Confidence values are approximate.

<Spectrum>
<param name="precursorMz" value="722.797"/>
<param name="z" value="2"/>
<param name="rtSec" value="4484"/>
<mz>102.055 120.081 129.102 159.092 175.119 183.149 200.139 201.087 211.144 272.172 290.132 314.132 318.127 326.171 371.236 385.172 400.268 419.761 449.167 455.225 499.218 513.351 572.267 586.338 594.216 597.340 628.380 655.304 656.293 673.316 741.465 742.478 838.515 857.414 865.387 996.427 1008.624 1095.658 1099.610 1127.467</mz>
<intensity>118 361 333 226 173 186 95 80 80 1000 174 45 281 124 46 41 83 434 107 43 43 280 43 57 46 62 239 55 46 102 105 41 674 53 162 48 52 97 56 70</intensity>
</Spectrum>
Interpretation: WMMMPSYMDPR, near certain, 99%
Mods: none; Elemental formula: C63H93N15O16S4; Calculated monoisotopic mass: 1443.5808 Da; Share of listed intensity explained: 35%; Bonds covered: 5 of 10; Source protein: Protein PRRC2B (Prrc2b, Q7TPM1); Location: 691-701; Precursor neutral mass: 1443.579 Da; Residues the ladder does not order: W1-M2, P5-D9
Ion assignments: 159.092 -> imm(W), 175.119 -> y1+, 272.172 -> y2+, 290.132 -> a2+, 318.127 -> b2+, 449.167 -> b3+, 865.387 -> y7+, 996.427 -> y8+, 1127.467 -> y9+
Probably mixed in: AEKENTPSEANLQEEEVRTLFVSGLPLDIKPR (5+), giving 201.087 -> b2+, 400.268 -> y3+, 513.351 -> y4+, 572.267 -> b5+, 628.380 -> y5+, 673.316 -> b6+, 741.465 -> y6+, 838.515 -> y7+, 1008.624 -> y9+, 1095.658 -> y10+

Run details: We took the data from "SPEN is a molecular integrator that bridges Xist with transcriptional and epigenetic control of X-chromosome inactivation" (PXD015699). Source organism: Mus musculus. The sample: material: nuclear extract; extract: GFP-trap immunoprecipitate. enzyme=trypsin. Setup: Q Exactive HF-X, HCD.